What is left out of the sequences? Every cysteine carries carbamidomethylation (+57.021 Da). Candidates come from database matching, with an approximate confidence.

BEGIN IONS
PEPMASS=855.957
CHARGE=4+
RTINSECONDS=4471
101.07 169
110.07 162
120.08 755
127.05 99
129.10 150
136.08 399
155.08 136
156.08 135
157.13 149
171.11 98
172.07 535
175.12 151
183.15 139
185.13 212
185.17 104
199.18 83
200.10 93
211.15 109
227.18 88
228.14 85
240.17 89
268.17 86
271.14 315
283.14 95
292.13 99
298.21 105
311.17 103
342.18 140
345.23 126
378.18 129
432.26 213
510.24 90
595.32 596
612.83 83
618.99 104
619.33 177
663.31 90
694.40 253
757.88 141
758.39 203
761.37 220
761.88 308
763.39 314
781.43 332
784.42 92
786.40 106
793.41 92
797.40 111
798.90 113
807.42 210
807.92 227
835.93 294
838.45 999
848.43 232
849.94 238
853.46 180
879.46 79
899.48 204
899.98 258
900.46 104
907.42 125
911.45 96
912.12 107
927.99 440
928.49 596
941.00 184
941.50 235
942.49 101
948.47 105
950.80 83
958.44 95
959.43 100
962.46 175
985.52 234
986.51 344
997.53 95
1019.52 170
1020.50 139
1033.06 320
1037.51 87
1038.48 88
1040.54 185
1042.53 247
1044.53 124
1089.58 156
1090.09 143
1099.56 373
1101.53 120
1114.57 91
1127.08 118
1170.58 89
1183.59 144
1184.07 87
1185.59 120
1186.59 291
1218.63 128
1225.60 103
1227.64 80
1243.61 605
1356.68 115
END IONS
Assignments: 175.12 y1 +R; 345.23 y3 +GI; 432.26 y4 +S; 595.32 y5 +Y; 694.40 y6 +V; 781.43 y7 +S; 838.45 y8 +G; 985.52 y9 +F; 1042.53 y10 +G; 1099.56 y11 +G; 1186.59 y12 +S; 1243.61 y13 +G; 1356.68 y14 +L; 942.49 y27(3+); 185.13 b2 +LA; 849.94 b15(2+); 899.48 b16(2+) +V; 927.99 b17(2+) +G; 618.99 b17(3+); 1033.06 b19(2+) +PL; 1225.60 y13-18; 1170.58 y23-18(2+); 1227.64 y24-17(2+); 157.13 a2; 155.08 int(PG); 171.11 int(LG); 183.15 int(PL-28); 199.18 int(LL-28); 211.15 int(PL); 227.18 int(LL); 228.14 int(QV); 268.17 int(GPL); 292.13 int(QY); 101.07 imm. Q; 120.08 imm. F; 136.08 imm. Y; 619.33 b17(3+) 13C; 899.98 b16(2+) 13C; 928.49 b17(2+) 13C
Proposed peptide: LAPGKEKEPLESQYQVGPLLGSGGFGSVYSGIR, 99%
Modified residues: none | Chemical formula: C154H242N40O48 | Matched intensity: 52% | Protein: Serine/threonine-protein kinase pim-1 (PIM1, P11309) | Protein positions: 25-57 | Neutral mass: 3419.799 Da

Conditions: Material from Homo sapiens was analysed. Conditions of this sample: extract: whole proteome; method: triplex SILAC (light/medium/heavy), basic reversed-phase fractionation, Q Exactive; silac mix: light DMSO, medium lenalidomide 1 uM, heavy lenalidomide 10 uM; fraction: 21. Proteins were cut into peptides with trypsin. Method used for fragmentation: HCD.